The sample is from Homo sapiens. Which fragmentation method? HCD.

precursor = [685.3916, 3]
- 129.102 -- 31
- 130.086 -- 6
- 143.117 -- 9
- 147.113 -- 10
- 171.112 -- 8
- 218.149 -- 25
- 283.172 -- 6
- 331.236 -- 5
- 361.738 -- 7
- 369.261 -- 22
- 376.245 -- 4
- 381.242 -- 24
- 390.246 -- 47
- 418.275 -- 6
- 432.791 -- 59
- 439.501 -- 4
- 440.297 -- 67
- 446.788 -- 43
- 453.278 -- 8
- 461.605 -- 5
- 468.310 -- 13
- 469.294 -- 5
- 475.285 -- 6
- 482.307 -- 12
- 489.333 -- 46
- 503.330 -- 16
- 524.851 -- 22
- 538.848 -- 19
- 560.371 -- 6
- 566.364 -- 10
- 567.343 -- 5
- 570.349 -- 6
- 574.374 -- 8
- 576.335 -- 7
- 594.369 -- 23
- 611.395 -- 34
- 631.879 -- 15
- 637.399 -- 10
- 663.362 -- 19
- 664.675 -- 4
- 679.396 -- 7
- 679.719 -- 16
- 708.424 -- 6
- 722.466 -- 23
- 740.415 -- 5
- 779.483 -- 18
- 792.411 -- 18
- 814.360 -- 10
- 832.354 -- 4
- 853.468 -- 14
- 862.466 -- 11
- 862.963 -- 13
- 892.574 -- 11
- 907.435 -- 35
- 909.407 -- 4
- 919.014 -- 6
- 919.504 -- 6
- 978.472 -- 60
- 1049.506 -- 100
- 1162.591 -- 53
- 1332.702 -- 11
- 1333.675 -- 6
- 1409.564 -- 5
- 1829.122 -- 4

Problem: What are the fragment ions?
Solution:
129.102	y(1)-H2O+
130.086	y(1)-NH3+
143.117	internal VA-CO
147.113	y(1)+
171.112	internal VA
218.149	y(2)+
331.236	y(3)+
361.738	b(7)++
369.261	b(3)+
381.242	b(8)-H2O++
390.246	b(8)++
440.297	b(4)+
446.788	b(9)++
453.278	internal PGKGI
475.285	y(5)+
503.330	b(10)++
538.848	b(11)++
566.364	internal PGKGIL
574.374	b(12)++
576.335	y(6)+
594.369	b(6)+
631.879	b(13)++
663.362	y(7)+
679.396	prec-H2O+++
679.719	prec-NH3+++
722.466	b(7)+
779.483	b(8)+
792.411	y(8)+
853.468	b(18)-H2O++
862.466	b(18)++
862.963	b(18)++ iso1
892.574	b(9)+
907.435	y(9)+
919.014	b(19)++
978.472	y(10)+
1049.506	y(11)+
1162.591	y(12)+
1332.702	y(14)+

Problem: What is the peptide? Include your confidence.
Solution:
- RIVAPGKGILAADESTGSIAK	0.99

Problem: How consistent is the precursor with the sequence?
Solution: The calculated value is m/z 685.3917, and the resulting error is -0.1 ppm.

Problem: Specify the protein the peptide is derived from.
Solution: Fructose-bisphosphate aldolase A (ALDOA, P04075), residues 22 to 42.